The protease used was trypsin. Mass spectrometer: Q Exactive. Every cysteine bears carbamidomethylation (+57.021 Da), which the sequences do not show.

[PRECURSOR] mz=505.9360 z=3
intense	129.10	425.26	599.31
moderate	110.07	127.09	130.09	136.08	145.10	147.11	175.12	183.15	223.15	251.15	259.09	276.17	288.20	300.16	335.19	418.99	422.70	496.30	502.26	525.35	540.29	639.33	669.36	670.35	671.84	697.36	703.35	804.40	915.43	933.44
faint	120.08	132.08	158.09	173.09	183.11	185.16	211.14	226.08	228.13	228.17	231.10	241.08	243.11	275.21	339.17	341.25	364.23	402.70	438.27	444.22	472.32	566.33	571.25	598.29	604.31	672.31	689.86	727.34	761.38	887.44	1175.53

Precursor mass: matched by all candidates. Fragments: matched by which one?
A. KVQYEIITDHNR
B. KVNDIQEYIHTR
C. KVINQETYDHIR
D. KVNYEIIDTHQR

Final answer: C, KVINQETYDHIR.

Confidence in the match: 99%
Labelled peaks:
110.07 → immonium H
136.08 → immonium Y
158.09 → y1-NH3
175.12 → y1
211.14 → b2-NH3
228.17 → b2
288.20 → y2
341.25 → b3
402.70 → y6++
425.26 → y3
438.27 → b4-NH3
540.29 → y4
566.33 → b5-NH3
703.35 → y5
804.40 → y6
915.43 → y7-H2O
933.44 → y7
1175.53 → y9